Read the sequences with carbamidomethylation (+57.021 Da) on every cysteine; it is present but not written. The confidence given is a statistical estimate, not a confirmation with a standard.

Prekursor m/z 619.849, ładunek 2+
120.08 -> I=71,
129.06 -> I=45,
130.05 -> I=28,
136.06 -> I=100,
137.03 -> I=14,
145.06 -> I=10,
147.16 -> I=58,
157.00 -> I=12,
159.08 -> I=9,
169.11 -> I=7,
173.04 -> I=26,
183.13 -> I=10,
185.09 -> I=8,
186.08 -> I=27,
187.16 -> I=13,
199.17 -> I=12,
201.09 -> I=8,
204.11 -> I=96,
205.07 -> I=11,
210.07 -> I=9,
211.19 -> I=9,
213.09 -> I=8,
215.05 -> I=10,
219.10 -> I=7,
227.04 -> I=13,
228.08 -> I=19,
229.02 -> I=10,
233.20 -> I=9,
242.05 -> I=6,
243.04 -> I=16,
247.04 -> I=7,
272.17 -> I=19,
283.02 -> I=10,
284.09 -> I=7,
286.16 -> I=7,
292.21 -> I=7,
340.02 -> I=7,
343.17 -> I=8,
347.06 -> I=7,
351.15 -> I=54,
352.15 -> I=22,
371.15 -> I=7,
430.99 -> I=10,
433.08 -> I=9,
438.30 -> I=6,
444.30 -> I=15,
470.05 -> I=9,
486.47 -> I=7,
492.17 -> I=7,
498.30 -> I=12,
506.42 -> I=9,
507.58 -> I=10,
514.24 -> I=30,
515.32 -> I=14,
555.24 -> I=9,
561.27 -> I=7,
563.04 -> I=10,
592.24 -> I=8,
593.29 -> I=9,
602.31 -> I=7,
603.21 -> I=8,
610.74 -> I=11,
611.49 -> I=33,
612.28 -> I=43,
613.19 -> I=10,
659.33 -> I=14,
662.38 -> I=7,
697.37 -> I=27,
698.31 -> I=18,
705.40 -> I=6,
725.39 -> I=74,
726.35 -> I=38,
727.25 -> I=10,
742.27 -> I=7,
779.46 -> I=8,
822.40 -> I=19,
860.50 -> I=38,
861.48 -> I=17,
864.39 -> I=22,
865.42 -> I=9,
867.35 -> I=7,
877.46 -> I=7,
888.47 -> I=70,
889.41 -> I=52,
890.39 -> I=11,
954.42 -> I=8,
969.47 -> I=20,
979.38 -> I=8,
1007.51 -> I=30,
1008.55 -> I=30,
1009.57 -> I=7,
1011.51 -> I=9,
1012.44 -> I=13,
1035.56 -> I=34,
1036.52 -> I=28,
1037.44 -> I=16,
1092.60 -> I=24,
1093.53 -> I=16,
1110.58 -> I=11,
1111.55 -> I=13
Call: RELVGGIYFGK - 99%
Modifications: none; Monoisotopic mass: 1237.6819 Da; Matched intensity: 48%; Cleavages seen: 8 of 10; Termini: one end was not made by the enzyme; Order not shown by the fragments: R1-E2, L3-V4
Matched peaks: imm(F) (120.08) | a1 (129.06) | imm(Y) (136.06) | y1 (147.16) | y2-H2O (186.08) | y2 (204.11) | b2 (286.16) | y3 (351.15) | b4 (498.30) | y4 (514.24) | y4 isotope (515.32) | b5 (555.24) | precursor-H2O++ (610.74) | b6 (612.28) | b6 isotope (613.19) | a7 (697.37) | b7 (725.39) | b7 isotope (726.35) | b8 (888.47) | b9 (1035.56) | b9 isotope (1036.52) | b10 (1092.60) | b10 isotope (1093.53)

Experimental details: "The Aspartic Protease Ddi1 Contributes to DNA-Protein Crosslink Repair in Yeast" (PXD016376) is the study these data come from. Organism(s): Saccharomyces cerevisiae. The study asks whether the conserved aspartic protease Ddi1 helps repair DNA-protein crosslinks in budding yeast. Chromatin from yeast lacking WSS1 and DDI1, complemented with either wild-type DDI1 or the protease-dead ddi1-D220A and treated with hydroxyurea, was compared by SILAC proteomics. Recorded for this sample: material: chromatin fraction. Proteins were proteolysed with trypsin. Measured on Orbitrap Fusion (HCD). Fragments were measured at unit resolution, so match them within 0.5 m/z.